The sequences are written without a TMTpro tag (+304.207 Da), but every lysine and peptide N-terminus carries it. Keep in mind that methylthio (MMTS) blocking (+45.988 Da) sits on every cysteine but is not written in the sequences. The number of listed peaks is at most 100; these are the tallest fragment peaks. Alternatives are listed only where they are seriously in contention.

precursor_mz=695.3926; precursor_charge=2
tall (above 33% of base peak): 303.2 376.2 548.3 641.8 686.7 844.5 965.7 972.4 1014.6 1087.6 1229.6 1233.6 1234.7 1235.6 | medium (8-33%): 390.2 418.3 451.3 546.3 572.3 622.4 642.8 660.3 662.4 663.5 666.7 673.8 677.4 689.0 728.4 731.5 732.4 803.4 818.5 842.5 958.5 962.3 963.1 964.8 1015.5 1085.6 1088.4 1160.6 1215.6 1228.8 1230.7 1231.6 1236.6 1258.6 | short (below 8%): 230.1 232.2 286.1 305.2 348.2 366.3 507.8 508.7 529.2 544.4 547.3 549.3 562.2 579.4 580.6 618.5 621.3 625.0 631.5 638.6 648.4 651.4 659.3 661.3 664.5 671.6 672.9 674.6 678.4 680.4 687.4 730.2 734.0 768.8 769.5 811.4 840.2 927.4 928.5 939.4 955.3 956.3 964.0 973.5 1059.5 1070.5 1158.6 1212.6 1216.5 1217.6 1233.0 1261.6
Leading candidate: LQNALNEQR - very strong, 99%
Calculated mass: 1388.7697 Da
Precursor error: +0.7 ppm
Matched intensity: 26%
Protein match: Nuclear mitotic apparatus protein 1 (NUMA1, Q14980)
Residues: 1034-1042
Peak identities: 303.2 = y2 +QR, 659.3 = y5 +LNE, 844.5 = y7 +NA, 972.4 = y8 +Q, 418.3 = b1 +L, 660.3 = b3 +QN, 731.5 = b4 +A, 958.5 = b6 +LN, 1087.6 = b7 +E, 1215.6 = b8 +Q, 286.1 = y2-NH3, 390.2 = a1, 546.3 = y4 or b2, 686.7 = parent-H2O^2, 661.3 = b3+i, 973.5 = y8+i, 1088.4 = b7+i, 1216.5 = b8+i

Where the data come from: This one is from Homo sapiens. The sample: strain: neuroblastoma cell line expressing inducible ALK-BirA*; material: cells; extract: streptavidin pull-down of biotinylated proteins. Cleavage enzyme: trypsin. For these measurements the instrument was Orbitrap Fusion Lumos and fragmentation was done by CID. Fragment tolerance: 0.5 m/z.